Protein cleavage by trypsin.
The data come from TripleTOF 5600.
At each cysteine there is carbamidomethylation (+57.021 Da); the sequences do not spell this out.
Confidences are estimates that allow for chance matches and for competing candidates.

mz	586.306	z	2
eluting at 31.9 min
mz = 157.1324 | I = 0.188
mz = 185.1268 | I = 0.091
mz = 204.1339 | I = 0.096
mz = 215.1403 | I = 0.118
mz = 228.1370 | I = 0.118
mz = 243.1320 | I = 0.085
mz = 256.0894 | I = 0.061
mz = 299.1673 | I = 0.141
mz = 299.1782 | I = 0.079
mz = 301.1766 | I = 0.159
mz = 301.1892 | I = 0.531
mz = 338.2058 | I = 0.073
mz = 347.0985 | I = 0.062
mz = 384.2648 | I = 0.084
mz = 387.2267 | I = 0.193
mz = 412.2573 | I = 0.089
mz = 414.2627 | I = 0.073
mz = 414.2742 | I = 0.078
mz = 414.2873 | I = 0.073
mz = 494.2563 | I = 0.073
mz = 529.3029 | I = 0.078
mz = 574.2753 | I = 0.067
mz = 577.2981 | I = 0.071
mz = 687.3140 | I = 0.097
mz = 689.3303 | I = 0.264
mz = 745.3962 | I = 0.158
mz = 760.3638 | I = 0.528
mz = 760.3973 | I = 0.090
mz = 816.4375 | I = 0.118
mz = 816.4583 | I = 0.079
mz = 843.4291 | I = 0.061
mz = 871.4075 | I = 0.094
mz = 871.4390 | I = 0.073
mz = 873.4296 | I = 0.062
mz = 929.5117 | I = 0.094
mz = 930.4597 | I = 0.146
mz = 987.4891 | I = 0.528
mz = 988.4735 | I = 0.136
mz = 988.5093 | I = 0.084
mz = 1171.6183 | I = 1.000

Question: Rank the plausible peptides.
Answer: ALGGLACDLPGK
P(correct): 99%
Other possibilities: nothing close

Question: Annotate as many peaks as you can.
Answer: parent = 1171.62, y3 = 301.19, y7 = 760.36, y10 = 987.49, y6 = 689.33, a2 = 157.13, y9 = 930.46, b4 = 299.17, LGG internal = 228.14, y2 = 204.13, b2 = 185.13, b5 = 412.26, y4 = 414.27, y5 = 529.30, y10++ = 494.26, b9 = 871.44, parent-H2O++ = 577.30

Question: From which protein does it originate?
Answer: Mesothelin (Msln, Q61468), residues 186 to 197.

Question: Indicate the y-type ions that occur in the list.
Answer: y2, y3, y4, y5, y6, y7, y9 and y10.

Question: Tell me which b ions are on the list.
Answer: b2, b4, b5 and b9.